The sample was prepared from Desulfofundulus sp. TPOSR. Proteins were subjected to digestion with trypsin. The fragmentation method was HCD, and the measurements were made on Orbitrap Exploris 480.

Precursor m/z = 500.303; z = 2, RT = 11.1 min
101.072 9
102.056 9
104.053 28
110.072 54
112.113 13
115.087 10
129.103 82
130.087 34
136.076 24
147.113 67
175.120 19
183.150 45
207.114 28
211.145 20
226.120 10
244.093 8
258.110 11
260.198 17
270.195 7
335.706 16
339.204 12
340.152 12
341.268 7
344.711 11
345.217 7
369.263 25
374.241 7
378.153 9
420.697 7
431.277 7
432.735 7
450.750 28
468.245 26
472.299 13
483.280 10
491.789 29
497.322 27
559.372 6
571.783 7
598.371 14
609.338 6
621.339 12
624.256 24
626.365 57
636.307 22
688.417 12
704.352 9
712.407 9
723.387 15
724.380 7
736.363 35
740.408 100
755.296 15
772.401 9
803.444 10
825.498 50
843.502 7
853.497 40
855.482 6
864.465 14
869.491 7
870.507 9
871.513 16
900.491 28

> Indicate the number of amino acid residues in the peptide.
Number of residues: 8.

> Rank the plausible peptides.
RLVQENLK
Chance of being right: 0.99

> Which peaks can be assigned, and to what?
740.408: b6
129.103: y1-H2O
147.113: y1
626.365: b5
825.498: a7
853.497: b7
130.087: y1-NH3
491.789: precursor-NH3^2
497.322: b4
369.263: b3
260.198: y2
723.387: b6-NH3
598.371: a5
102.056: immonium E
712.407: y6-H2O
101.072: immonium Q
270.195: b2
374.241: y3
843.502: y7
341.268: a3
609.338: b5-NH3

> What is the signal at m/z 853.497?
The annotation at m/z 853.497 is b7, which stands for the first 7 residues (RLVQENL), charge 1+.